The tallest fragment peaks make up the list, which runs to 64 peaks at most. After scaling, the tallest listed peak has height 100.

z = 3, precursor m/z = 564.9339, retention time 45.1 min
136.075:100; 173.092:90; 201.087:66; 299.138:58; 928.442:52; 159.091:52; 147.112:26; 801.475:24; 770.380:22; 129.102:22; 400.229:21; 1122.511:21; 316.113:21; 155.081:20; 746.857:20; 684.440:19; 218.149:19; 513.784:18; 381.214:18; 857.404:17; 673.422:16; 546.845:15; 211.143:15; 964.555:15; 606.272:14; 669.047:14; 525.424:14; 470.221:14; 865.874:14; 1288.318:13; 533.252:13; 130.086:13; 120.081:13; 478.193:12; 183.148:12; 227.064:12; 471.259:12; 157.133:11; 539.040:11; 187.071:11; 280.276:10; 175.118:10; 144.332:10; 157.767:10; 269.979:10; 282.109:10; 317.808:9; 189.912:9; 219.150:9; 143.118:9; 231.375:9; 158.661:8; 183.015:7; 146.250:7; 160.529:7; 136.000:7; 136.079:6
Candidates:
1. AEDALAGHAAEFEYAK (0.99)
Modified residues: none; Molecular formula: C75H109N19O26; Explained intensity: 47%; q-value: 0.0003; Species: Candidatus Thiodictyon; Neutral mass: 1691.780 Da
Annotation:
mz,ion
147.112,y1 +K
218.149,y2 +A
381.214,y3 +Y
857.404,y7
928.442,y8 +A
533.252,y9(2+) +H
1122.511,y10 +G
746.857,y14(2+)
201.087,b2 +AE
316.113,b3 +D
129.102,y1-H2O
130.086,y1-NH3
173.092,a2
187.071,int(DA)
120.081,immonium F
136.075,immonium Y

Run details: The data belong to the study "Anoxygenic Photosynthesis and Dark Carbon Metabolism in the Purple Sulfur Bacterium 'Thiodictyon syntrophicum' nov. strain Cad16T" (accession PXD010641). Material from Candidatus Thiodictyon syntrophicum str. Cad16 was analysed. Conditions of this sample: strain: Cad16T; genome: GCA_002813775.1; material: cells from in situ dialysis bag culture; medium: autotrophic Pfennig's medium II; setting: Lake Cadagno chemocline, in situ. Digestion was done with trypsin. Instrument used: Q Exactive. Fragmentation used: HCD.